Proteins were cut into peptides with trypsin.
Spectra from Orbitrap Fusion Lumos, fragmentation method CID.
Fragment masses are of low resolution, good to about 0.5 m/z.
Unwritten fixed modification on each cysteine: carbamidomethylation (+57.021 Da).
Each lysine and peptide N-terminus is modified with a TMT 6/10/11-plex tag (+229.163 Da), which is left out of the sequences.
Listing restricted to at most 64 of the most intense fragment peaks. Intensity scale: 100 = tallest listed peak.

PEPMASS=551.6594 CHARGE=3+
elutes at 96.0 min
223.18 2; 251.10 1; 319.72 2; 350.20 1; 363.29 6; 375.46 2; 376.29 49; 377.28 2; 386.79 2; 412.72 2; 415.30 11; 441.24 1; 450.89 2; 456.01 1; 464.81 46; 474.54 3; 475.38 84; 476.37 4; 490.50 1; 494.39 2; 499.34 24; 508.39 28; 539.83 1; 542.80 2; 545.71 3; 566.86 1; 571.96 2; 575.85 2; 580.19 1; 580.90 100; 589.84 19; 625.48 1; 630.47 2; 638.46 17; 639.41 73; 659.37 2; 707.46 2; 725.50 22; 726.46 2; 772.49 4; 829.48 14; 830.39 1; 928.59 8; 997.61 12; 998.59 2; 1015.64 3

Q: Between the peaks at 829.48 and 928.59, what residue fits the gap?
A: The interval measures 99.11 and matches valine (V), residue mass 99.07.

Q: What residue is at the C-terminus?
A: Residue: lysine (K).

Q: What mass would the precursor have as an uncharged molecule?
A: 1651.956 Da, calculated as (m/z − 1.00728) × 3.

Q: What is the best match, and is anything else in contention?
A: SVENLGVSYVK [0.99]

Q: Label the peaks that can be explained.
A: 319.72 = y3²⁺, 363.29 = y4²⁺, 376.29 = y1, 377.28 = y1 iso1, 386.79 = b5²⁺, 412.72 = y5²⁺, 415.30 = b6²⁺, 464.81 = b7²⁺, 475.38 = y2, 476.37 = y2 iso1, 499.34 = b8-H2O²⁺, 508.39 = b8²⁺, 580.90 = b9-H2O²⁺, 589.84 = b9²⁺, 638.46 = y3, 639.41 = b10²⁺, 707.46 = y4-H2O, 725.50 = y4, 726.46 = y4 iso1, 772.49 = b5, 829.48 = b6, 830.39 = b6 iso1, 928.59 = b7, 997.61 = b8-H2O, 1015.64 = b8